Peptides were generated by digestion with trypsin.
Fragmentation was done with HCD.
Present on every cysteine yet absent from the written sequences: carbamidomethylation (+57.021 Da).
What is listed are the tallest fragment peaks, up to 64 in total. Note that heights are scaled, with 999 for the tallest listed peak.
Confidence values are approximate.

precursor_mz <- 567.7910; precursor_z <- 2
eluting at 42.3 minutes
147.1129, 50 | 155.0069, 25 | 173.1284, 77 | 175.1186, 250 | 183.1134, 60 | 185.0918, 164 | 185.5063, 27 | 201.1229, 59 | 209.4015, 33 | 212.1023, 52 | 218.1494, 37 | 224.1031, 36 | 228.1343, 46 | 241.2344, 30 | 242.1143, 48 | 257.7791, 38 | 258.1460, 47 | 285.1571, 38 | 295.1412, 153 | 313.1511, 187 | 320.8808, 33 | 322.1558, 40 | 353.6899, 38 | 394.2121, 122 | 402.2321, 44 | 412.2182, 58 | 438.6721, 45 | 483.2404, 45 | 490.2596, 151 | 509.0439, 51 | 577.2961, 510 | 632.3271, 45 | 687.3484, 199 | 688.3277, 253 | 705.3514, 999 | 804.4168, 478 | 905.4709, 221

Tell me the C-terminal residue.
It is arginine (R).

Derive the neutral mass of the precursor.
It is 1133.567 Da, since (m/z − 1.00728) × 2 gives that value.

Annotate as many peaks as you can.
173.1284,int(TV-CO)
175.1186,y1
183.1134,int(TV-H2O)
201.1229,int(TV)
212.1023,b3-H2O
228.1343,int(VQ)
313.1511,b4-H2O
412.2182,b5-H2O
490.2596,y4
577.2961,y5
687.3484,y6-H2O
688.3277,y6-NH3
705.3514,y6
804.4168,y7
905.4709,y8

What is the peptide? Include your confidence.
1) AGTTVQSTVDR | very high

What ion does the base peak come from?
m/z: 705.3514 | Ion: y6 | Description: the last 6 residues (QSTVDR), charge 1+